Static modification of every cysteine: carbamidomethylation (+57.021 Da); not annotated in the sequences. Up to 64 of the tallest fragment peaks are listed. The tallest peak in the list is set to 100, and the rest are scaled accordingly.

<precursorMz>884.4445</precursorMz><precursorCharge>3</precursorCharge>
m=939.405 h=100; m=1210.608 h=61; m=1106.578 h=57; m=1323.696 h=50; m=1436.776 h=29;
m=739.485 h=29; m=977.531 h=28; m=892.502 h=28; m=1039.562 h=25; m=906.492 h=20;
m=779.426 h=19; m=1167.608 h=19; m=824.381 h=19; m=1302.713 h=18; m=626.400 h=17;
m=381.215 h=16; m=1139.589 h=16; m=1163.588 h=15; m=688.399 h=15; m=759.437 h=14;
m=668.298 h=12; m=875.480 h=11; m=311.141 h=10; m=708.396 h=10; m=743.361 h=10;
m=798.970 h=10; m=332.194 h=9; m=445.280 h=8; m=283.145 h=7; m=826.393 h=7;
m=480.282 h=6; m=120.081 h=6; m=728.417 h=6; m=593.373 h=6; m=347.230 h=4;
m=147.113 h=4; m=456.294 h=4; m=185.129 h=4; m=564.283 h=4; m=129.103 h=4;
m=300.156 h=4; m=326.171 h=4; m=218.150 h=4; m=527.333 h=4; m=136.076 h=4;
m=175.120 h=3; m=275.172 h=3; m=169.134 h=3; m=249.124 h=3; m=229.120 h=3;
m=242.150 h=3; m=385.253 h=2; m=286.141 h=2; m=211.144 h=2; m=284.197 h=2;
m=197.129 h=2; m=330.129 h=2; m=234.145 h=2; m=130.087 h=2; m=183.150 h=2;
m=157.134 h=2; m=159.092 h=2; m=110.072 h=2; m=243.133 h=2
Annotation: y1-H2O+ (129.103), y1-NH3+ (130.087), immonium Y (136.076), y1+ (147.113), a2+ (157.134), b2+ (185.129), y2+ (218.150), b3+ (284.197), VEG internal (286.141), AVE internal (300.156), AEE internal (330.129), y3+ (381.215), y4+ (480.282), y5+ (593.373), y6+ (708.396), y7+ (779.426), y8-NH3+ (875.480), y8+ (892.502), y9+ (1039.562), y10+ (1167.608)
Putative IDs:
  IAVEGESLENAEELQM(ox)LADLVYAK, probability 99%
Modifications: oxidation on M16 | Calculated mass: 2650.3048 Da | Bond coverage: 12 of 23 | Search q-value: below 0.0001 | Measured neutral mass: 2650.312 Da | Order not shown by the fragments: I1-A2, E4-L14

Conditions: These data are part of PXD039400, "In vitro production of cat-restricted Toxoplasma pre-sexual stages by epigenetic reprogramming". Species listed for the study: Homo sapiens and Toxoplasma gondii RH. Recorded for this sample: strain: RH AP2XII-1 mAID / AP2XI-2 mAID; material: infected human foreskin fibroblast cells; genotype: AP2XII-1 and AP2XI-2 conditional double knockdown (auxin-inducible degron); treatment: indole-3-acetic acid (AP2 depletion); time: 48 h; medium: DMEM with 10% fetal bovine serum. For digestion, trypsin was used. Which instrument? Q Exactive HF.